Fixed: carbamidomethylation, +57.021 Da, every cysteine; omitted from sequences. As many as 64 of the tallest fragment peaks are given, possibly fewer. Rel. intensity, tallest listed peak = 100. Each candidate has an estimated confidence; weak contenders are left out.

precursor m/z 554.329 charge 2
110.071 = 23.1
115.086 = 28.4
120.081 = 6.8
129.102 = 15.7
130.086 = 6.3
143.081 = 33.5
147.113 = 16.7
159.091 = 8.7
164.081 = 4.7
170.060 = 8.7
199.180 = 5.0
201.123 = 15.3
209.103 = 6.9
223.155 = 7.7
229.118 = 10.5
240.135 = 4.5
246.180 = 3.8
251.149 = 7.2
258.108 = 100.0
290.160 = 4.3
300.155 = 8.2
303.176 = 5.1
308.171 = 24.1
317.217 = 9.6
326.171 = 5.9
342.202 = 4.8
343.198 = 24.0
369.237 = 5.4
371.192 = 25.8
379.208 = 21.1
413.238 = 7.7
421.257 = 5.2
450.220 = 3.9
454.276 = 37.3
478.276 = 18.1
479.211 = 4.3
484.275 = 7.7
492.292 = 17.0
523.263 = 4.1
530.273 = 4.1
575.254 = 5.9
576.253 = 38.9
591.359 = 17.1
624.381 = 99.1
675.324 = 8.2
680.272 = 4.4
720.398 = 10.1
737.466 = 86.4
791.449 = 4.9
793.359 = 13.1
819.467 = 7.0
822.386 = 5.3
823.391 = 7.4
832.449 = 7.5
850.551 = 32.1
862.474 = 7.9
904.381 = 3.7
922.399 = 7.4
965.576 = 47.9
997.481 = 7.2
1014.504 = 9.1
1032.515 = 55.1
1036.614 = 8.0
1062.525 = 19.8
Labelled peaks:
* 147.113 = y1
* 246.180 = y2
* 317.217 = y3
* 454.276 = y4
* 624.381 = y6
* 737.466 = y7
* 369.237 = y7 2+
* 850.551 = y8
* 965.576 = y9
* 1036.614 = y10
* 143.081 = b2
* 258.108 = b3
* 371.192 = b4
* 484.275 = b5
* 862.474 = b9
* 129.102 = y1-H2O
* 130.086 = y1-NH3
* 115.086 = a2
* 343.198 = a4
* 201.123 = internal DL-CO
* 209.103 = internal HA
* 229.118 = internal DL
* 300.155 = internal ADL
* 308.171 = internal AVH
* 342.202 = internal DLL
* 379.208 = internal AVHA
* 413.238 = internal ADLL
* 421.257 = internal LAVH
* 110.071 = imm. H
Putative peptide: AADLLAVHAVK 0.99
Molecular formula: C50H86N14O14
Bond coverage: 9 of 10
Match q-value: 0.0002
Precursor neutral mass: 1106.643 Da

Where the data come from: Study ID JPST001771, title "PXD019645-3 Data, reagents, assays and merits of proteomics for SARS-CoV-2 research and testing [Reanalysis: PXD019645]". Digestion enzyme: trypsin. The instrument in this experiment was Orbitrap Fusion Lumos.